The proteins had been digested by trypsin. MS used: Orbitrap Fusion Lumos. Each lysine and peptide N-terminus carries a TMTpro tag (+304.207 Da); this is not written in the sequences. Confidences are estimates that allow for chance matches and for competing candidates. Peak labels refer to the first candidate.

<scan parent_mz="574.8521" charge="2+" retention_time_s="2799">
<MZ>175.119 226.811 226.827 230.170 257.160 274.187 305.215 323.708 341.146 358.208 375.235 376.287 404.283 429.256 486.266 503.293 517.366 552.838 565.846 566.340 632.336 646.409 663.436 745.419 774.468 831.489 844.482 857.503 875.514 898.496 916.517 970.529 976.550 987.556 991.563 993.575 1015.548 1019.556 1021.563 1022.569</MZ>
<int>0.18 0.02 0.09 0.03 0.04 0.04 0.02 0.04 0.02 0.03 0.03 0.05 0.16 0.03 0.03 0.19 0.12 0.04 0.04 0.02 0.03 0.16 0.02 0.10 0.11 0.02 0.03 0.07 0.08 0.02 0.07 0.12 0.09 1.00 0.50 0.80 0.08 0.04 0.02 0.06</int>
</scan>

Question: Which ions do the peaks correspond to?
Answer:
mz,ion
175.119,y1
257.160,y2-NH3
274.187,y2
305.215,cleaved tag
358.208,y3-NH3
375.235,y3
376.287,a1
404.283,b1
486.266,y4-NH3
503.293,y4
517.366,b2
565.846,precursor-H2O²⁺
566.340,precursor-NH3²⁺
632.336,y5
646.409,b3
745.419,y6
774.468,b4
857.503,b5-H2O
875.514,b5

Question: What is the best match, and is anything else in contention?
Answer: VIEQTVR 0.99

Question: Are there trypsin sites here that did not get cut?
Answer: No missed sites.